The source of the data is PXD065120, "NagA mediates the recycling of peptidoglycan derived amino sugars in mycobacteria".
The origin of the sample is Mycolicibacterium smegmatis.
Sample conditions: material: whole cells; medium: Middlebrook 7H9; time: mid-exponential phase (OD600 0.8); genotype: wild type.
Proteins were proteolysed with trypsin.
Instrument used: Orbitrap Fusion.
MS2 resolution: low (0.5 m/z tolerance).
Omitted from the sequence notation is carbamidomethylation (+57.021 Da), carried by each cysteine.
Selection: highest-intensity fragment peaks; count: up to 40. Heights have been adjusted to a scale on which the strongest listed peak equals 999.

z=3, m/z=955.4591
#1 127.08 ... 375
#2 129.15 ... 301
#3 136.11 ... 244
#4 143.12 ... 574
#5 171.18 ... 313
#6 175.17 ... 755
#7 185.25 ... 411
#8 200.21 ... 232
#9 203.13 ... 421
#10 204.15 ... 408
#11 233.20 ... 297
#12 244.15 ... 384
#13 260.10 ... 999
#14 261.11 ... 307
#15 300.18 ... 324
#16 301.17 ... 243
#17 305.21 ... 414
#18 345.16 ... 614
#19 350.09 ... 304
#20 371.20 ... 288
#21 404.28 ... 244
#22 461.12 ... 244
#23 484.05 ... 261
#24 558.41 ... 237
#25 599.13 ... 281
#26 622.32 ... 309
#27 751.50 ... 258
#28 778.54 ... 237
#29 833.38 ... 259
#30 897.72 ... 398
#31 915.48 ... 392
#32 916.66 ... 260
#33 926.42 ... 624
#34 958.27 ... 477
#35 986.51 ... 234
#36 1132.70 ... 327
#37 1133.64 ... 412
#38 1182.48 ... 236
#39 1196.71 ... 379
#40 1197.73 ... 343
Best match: AMGIEYDAVGGLTM[+15.9949]GADPLAHGVAM[+15.9949]VTGK (high)
Molecular formula: C122H198N32O41S3
Intensity explained: 49%
Cleavages seen: 12 of 28
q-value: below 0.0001
Protein's organism: Mycolicibacterium smegmatis
Neutral mass: 2863.355 Da
Assignments: 260.10 [b3], 175.17 [a2], 958.27 [y20++], 203.13 [b2], 305.21 [y3], 204.15 [y2], 915.48 [y9], 1196.71 [y12], 1197.73 [y12 isotope], 622.32 [y6], 129.15 [y1-H2O], 599.13 [y12++], 916.66 [y9 isotope], 833.38 [b8-H2O], 136.11 [Y immonium], 404.28 [y4], 778.54 [y8], 1182.48 [y24++], 986.51 [y10]